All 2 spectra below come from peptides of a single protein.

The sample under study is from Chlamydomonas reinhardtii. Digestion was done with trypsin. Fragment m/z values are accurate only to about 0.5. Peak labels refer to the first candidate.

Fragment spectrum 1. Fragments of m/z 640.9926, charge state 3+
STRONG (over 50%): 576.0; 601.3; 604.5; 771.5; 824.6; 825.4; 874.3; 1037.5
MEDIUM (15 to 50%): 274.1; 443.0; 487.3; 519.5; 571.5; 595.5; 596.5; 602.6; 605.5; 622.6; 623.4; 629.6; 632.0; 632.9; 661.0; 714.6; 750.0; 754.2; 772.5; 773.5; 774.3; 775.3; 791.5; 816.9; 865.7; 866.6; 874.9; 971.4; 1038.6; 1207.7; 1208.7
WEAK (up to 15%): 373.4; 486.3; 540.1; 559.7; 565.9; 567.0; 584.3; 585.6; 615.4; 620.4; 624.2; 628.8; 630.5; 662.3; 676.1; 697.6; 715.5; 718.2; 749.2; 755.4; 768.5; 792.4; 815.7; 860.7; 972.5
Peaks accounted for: y2 +VR 274.1; y3 +V 373.4; y4 +N 487.3; y5 +N 601.3; y6 +L 714.6; y7 +G 771.5; y8²⁺ +L 443.0; y10²⁺ +MD 565.9; b5 662.3; b6 +E 791.5; b8 +MD 1037.5; b8²⁺ 519.5; b9²⁺ +L 576.0; b10 +G 1207.7; b10²⁺ 604.5; b11²⁺ +L 661.0; b12²⁺ +N 718.2; b14²⁺ +NV 824.6; b15²⁺ +V 874.3; y5-NH3 584.3; b10-H2O²⁺ 595.5; y6 M+1 715.5; y7 M+1 772.5; b6 M+1 792.4; b8 M+1 1038.6; b10 M+1 1208.7
Call: HLTFYEMDLGLNNVVR (prob. 0.99)

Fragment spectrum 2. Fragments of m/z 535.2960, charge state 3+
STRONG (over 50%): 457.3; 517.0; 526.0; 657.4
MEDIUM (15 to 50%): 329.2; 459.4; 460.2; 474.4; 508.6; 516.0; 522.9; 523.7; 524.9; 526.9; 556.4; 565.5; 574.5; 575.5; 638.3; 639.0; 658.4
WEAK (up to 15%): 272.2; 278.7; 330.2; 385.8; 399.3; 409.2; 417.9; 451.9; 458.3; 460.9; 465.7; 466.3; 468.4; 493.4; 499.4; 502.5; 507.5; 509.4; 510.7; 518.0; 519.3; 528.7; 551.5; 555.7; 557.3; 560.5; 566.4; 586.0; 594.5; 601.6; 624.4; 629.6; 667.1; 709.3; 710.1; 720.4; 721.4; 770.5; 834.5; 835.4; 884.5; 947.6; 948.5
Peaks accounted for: y2 +PR 272.2; y3 +G 329.2; y4 +Q 457.3; y5 +V 556.4; y5²⁺ 278.7; y6 +T 657.4; y7 +I 770.5; y7²⁺ 385.8; y8 +N 884.5; y9²⁺ +M 508.6; b6 720.4; b7 +N 834.5; b7²⁺ 417.9; b8 +I 947.6; b8²⁺ 474.4; b9²⁺ +T 524.9; b10²⁺ +V 574.5; b11²⁺ +Q 638.3; b9-H2O²⁺ 516.0; y5 M+1 557.3; y6 M+1 658.4; b7 M+1 835.4; b8 M+1 948.5
Call: LPHQIMNITVQGPR (prob. 0.99)

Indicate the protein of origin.
Splicing factor 3B subunit 3 (CHLRE_08g372800v5, A0A2K3DHC5).

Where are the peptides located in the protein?
HLTFYEMDLGLNNVVR (206-221), LPHQIMNITVQGPR (984-997).

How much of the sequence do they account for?
That is 30 of 1214 residues, so 2%.